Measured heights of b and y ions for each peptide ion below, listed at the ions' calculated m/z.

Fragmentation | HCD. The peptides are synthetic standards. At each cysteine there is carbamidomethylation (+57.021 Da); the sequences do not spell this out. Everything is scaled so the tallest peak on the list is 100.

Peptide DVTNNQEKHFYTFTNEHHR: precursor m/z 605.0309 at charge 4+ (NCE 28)
175.119 12 = y1+; 215.103 21 = b2+; 312.178 8 = y2+; 449.237 8 = y3+;
521.247 8 = y8++; 578.279 8 = y4+; 602.778 8 = y9++; 663.310 12 = y15+++;
676.313 12 = y10++; 692.322 8 = y5+; 701.324 17 = y16+++; 735.007 100 = y17+++;
744.842 8 = y11++

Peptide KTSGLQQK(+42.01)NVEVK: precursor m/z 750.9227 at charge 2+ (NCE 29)
147.113 77 = y1+; 230.150 14 = b2+; 246.181 96 = y2+; 317.182 12 = b3+;
375.224 44 = y3+; 487.287 14 = b5+; 514.280 17 = b9++; 563.814 48 = b10++;
588.335 19 = y5+; 615.346 18 = b6+; 628.336 40 = b11++; 636.351 10 = y11++;
686.875 16 = y12++; 743.405 17 = b7+; 758.441 34 = y6+; 886.499 47 = y7+;
913.510 31 = b8+; 1014.558 55 = y8+; 1027.553 18 = b9+; 1126.621 38 = b10+;
1184.663 40 = y10+; 1255.664 88 = b11+; 1271.695 100 = y11+; 1354.733 61 = b12+;
1372.743 92 = y12+

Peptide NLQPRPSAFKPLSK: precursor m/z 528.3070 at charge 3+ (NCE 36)
147.113 6 = y1+; 222.644 1 = y4++; 228.134 20 = b2+; 234.145 38 = y2+;
347.229 5 = y3+; 356.193 10 = b3+; 444.282 60 = y4+; 487.787 2 = y9++;
565.838 4 = y10++; 572.377 4 = y5+; 609.347 3 = b5+; 614.364 100 = y11++;
678.393 33 = y12++; 719.445 2 = y6+; 734.935 5 = y13++; 974.567 6 = y9+

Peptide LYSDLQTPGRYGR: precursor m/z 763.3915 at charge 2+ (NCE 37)
175.119 27 = y1+; 232.140 6 = y2+; 277.155 27 = b2+; 353.193 11 = y6++;
395.204 15 = y3+; 403.717 9 = y7++; 467.746 6 = y8++; 479.214 18 = b4+;
524.288 100 = y9++; 581.802 5 = y10++; 592.298 5 = b5+; 625.318 6 = y11++;
705.379 23 = y6+; 706.849 11 = y12++; 806.427 11 = y7+; 934.485 6 = y8+;
1249.628 4 = y11+

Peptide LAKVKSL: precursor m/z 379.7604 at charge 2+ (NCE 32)
132.102 31 = y1+; 185.128 31 = b2+; 219.134 26 = y2+; 287.700 24 = y5++;
313.223 12 = b3+; 314.213 9 = b6++; 323.218 59 = y6++; 347.229 99 = y3+;
412.292 40 = b4+; 446.297 65 = y4+; 540.387 5 = b5+; 574.392 84 = y5+;
627.419 17 = b6+; 645.429 100 = y6+

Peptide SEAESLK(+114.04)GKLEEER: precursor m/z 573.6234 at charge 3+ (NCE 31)
175.119 4 = y1+; 217.082 37 = b2+; 288.119 11 = b3+; 304.162 6 = y2+;
402.217 1 = y6++; 417.162 2 = b4+; 430.727 3 = y7++; 433.204 2 = y3+;
551.796 16 = y8++; 562.247 5 = y4+; 608.338 11 = y9++; 651.854 42 = y10++;
675.331 10 = y5+; 708.354 2 = b12++; 716.376 28 = y11++; 751.894 100 = y12++;
803.426 4 = y6+; 860.447 20 = y7+; 1102.585 4 = y8+; 1302.701 1 = y10+

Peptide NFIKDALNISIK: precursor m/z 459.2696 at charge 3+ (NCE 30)
147.113 33 = y1+; 230.660 2 = y4++; 260.197 21 = y2+; 287.682 1 = y5++;
309.666 1 = b5++; 345.184 3 = b6++; 347.229 67 = y3+; 375.203 1 = b3+;
458.748 3 = b8++; 460.313 41 = y4+; 501.303 12 = y9++; 503.298 4 = b4+;
515.290 3 = b9++; 574.356 100 = y5+; 618.325 4 = b5+; 631.379 4 = y11++;
687.440 21 = y6+; 689.362 23 = b6+; 758.477 12 = y7+; 802.446 9 = b7+;
873.504 17 = y8+; 916.489 5 = b8+; 1001.599 3 = y9+